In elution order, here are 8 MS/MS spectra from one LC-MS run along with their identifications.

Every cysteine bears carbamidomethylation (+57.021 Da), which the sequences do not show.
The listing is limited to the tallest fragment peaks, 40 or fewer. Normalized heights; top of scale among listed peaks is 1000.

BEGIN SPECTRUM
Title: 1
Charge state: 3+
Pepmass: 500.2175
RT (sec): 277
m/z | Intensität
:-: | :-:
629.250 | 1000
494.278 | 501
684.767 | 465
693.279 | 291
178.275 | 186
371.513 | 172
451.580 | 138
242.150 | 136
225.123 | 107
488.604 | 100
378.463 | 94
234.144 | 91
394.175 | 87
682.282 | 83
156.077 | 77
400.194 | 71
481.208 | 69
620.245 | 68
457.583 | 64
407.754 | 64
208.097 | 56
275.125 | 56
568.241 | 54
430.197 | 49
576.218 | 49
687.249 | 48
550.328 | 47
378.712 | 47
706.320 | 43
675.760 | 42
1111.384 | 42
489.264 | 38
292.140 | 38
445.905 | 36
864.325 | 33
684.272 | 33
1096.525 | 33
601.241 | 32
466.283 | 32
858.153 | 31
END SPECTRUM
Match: LQGSRCDNSSCSK
Posterior probability: 0.99
Mods: only the fixed ones
Mass error: +0.4 ppm
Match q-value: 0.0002
Ions assigned: 234.144 (y2); 394.175 (y3); 481.208 (y4); 568.241 (y5); 682.282 (y6); 629.250 (y11++); 693.279 (y12++); 242.150 (b2); 620.245 (y11-H2O++); 684.272 (y12-H2O++); 684.767 (y12-NH3++); 225.123 (b2-NH3)

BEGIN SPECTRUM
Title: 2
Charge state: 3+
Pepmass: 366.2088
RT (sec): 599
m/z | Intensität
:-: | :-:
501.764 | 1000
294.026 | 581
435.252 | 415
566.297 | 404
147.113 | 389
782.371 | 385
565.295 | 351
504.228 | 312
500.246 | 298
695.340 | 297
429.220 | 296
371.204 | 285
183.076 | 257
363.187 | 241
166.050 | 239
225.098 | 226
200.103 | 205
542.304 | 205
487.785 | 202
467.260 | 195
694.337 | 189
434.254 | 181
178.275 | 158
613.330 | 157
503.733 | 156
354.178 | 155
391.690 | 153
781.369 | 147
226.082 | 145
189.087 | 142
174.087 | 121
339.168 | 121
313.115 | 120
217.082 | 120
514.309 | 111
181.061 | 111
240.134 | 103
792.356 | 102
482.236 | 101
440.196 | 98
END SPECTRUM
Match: KQNLLHSEK
Posterior probability: 0.99
Mods: none
Mass error: +0.8 ppm
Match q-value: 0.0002
Ions assigned: 147.113 (y1); 363.187 (y3); 500.246 (y4); 613.330 (y5); 371.204 (b3); 482.236 (y4-H2O); 240.134 (b2-NH3); 354.178 (b3-NH3); 467.260 (b4-NH3)
Another precursor seems to contribute: AQNSEMRMK, 3+, precursor 365.51. Ions: 200.103 (b2); 434.254 (y3); 565.295 (y4); 694.337 (y5); 781.369 (y6)

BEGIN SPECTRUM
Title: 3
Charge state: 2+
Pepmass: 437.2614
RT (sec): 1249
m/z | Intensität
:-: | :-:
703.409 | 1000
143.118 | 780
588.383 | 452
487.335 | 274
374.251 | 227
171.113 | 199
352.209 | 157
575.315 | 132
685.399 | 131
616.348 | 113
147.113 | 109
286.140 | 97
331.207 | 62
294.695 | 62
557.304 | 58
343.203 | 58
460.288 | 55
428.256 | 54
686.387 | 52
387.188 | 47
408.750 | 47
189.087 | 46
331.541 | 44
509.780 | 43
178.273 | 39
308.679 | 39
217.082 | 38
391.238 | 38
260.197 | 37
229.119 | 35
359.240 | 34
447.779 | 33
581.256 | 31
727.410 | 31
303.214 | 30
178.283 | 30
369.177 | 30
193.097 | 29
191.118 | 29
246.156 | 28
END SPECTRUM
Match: GLDTLARK
Posterior probability: 0.99
Mods: none
Mass error: +0.3 ppm
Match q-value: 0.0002
Ions assigned: 147.113 (y1); 303.214 (y2); 374.251 (y3); 487.335 (y4); 588.383 (y5); 294.695 (y5++); 703.409 (y6); 352.209 (y6++); 408.750 (y7++); 171.113 (b2); 286.140 (b3); 387.188 (b4); 727.410 (b7); 685.399 (y6-H2O); 686.387 (y6-NH3); 343.203 (y6-H2O++); 369.177 (b4-H2O); 143.118 (a2); 428.256 (prec-H2O++); 189.087 (internal-DT-CO); 217.082 (internal-DT); 229.119 (internal-LD)

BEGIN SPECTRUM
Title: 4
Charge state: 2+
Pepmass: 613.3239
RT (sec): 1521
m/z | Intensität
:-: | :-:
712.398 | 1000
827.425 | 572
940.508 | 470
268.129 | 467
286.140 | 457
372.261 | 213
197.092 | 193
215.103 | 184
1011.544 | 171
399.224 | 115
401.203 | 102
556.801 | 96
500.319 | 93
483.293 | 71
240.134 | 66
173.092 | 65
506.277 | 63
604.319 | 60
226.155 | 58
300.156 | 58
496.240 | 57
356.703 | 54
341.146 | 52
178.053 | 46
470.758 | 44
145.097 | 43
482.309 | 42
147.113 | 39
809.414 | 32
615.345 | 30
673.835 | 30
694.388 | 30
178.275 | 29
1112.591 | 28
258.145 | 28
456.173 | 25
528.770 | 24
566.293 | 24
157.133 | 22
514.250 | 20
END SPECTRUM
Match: ADVEVPPEKNK
Posterior probability: 0.90
Mods: none
Mass error: -1.4 ppm
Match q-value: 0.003
Ions assigned: 147.113 (y1); 615.345 (y5); 712.398 (y6); 356.703 (y6++); 940.508 (y8); 470.758 (y8++); 286.140 (b3); 514.250 (b5); 694.388 (y6-H2O); 268.129 (b3-H2O); 496.240 (b5-H2O); 258.145 (a3); 604.319 (prec-H2O++); 215.103 (internal-DV); 566.293 (internal-PPEKN)

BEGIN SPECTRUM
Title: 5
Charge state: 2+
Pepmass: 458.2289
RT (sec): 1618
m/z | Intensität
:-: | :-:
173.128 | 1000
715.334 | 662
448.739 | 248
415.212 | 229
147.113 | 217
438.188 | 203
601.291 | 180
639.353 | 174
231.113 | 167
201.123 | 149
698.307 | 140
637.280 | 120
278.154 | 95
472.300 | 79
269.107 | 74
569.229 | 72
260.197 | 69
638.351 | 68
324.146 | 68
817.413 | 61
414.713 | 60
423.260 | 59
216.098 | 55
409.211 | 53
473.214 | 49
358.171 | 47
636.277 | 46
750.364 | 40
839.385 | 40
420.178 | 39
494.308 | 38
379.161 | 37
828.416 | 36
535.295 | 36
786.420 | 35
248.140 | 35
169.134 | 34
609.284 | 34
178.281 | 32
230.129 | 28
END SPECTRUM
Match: EGKWHMK
Posterior probability: 0.99
Mods: none
Mass error: -0.0 ppm
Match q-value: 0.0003
Ions assigned: 147.113 (y1); 278.154 (y2); 415.212 (y3); 601.291 (y4)

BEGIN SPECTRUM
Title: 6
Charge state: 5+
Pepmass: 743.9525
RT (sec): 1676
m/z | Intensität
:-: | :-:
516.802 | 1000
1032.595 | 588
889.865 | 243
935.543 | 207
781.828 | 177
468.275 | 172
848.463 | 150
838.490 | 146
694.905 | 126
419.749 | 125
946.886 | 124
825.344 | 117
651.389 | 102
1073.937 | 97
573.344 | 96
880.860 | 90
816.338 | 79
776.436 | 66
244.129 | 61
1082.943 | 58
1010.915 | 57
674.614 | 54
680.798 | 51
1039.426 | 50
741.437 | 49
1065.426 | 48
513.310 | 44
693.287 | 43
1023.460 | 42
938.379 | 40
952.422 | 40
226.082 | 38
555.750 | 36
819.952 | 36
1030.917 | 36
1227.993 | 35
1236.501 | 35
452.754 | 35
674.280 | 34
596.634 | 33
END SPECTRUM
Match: NEQESRHAASYSSDSENQGSYSGVIPPPPGRGQVK
Posterior probability: 0.99
Mods: none
Mass error: +0.1 ppm
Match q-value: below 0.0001
Ions assigned: 741.437 (y7); 838.490 (y8); 419.749 (y8++); 935.543 (y9); 468.275 (y9++); 1032.595 (y10); 516.802 (y10++); 573.344 (y11++); 651.389 (y13++); 694.905 (y14++); 776.436 (y15++); 819.952 (y16++); 848.463 (y17++); 952.422 (b8); 1023.460 (b9); 555.750 (b10++); 680.798 (b12++); 781.828 (b14++); 825.344 (b15++); 889.865 (b16++); 946.886 (b17++); 1010.915 (b18++); 674.280 (b18+++); 1039.426 (b19++); 693.287 (b19+++); 1082.943 (b20++); 1236.501 (b23++); 226.082 (b2-H2O); 816.338 (b15-H2O++); 880.860 (b16-H2O++); 938.379 (b17-NH3++); 1030.917 (b19-NH3++); 1073.937 (b20-H2O++); 1227.993 (b23-NH3++); 244.129 (internal-SGV); 674.614 (b18+++ M+1)

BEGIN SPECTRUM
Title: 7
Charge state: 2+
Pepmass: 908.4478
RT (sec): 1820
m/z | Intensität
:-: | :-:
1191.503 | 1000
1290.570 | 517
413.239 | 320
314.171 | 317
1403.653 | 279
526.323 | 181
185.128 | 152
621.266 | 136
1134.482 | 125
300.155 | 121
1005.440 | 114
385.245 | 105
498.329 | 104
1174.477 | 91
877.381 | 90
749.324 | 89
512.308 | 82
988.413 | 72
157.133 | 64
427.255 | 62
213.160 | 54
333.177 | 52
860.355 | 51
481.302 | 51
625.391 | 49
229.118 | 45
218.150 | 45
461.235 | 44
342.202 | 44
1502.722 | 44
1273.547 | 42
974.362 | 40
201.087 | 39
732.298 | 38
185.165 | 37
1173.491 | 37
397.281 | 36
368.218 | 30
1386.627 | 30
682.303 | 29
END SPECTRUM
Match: LAEVLVGEQQQCQDAK
Posterior probability: 0.99
Mods: only the fixed ones
Mass error: -1.2 ppm
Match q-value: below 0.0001
Ions assigned: 218.150 (y2); 333.177 (y3); 461.235 (y4); 621.266 (y5); 749.324 (y6); 877.381 (y7); 1005.440 (y8); 1134.482 (y9); 1191.503 (y10); 1290.570 (y11); 1403.653 (y12); 1502.722 (y13); 185.128 (b2); 314.171 (b3); 413.239 (b4); 526.323 (b5); 625.391 (b6); 732.298 (y6-NH3); 860.355 (y7-NH3); 988.413 (y8-NH3); 1173.491 (y10-H2O); 1174.477 (y10-NH3); 1273.547 (y11-NH3); 1386.627 (y12-NH3); 157.133 (a2); 385.245 (a4); 498.329 (a5); 185.165 (internal-VL-CO); 201.087 (internal-AE); 213.160 (internal-VL); 229.118 (internal-EV); 300.155 (internal-AEV); 342.202 (internal-EVL)

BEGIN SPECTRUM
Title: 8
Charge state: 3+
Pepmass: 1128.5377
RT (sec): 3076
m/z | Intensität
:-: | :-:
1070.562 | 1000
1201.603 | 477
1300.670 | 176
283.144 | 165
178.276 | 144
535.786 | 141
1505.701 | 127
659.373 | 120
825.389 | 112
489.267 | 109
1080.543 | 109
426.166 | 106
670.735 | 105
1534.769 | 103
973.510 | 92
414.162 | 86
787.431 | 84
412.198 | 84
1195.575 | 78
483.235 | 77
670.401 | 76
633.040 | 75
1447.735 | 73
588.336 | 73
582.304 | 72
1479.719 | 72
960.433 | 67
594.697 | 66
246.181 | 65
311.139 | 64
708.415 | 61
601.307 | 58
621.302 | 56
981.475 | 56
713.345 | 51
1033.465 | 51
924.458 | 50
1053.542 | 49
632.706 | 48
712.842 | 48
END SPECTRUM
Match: FYDPSNDNPSRIVNTESFVMPWQAVQDVK
Posterior probability: 0.99
Mods: none
Mass error: -0.5 ppm
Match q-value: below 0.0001
Ions assigned: 246.181 (y2); 489.267 (y4); 588.336 (y5); 659.373 (y6); 787.431 (y7); 973.510 (y8); 1070.562 (y9); 535.786 (y9++); 1201.603 (y10); 601.307 (y10++); 1300.670 (y11); 1447.735 (y12); 1534.769 (y13); 1479.719 (y26++); 311.139 (b2); 426.166 (b3); 1505.701 (b13); 1053.542 (y9-NH3); 960.433 (b17-NH3++); 1033.465 (b18-H2O++); 283.144 (a2); 412.198 (internal-PWQ); 414.162 (internal-DPSN); 483.235 (internal-PWQA); 582.304 (internal-PWQAV)

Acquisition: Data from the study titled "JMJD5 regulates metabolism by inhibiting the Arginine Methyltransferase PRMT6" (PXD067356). Organisms in this study: Homo sapiens and Mus musculus. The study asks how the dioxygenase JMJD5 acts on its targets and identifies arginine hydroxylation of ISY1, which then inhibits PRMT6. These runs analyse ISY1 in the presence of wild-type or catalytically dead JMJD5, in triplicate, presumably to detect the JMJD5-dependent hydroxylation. Experimental condition: genotype: JMJD5 catalytically dead mutant. Digestion was done with trypsin. Which instrument and fragmentation? Orbitrap Fusion Lumos and HCD.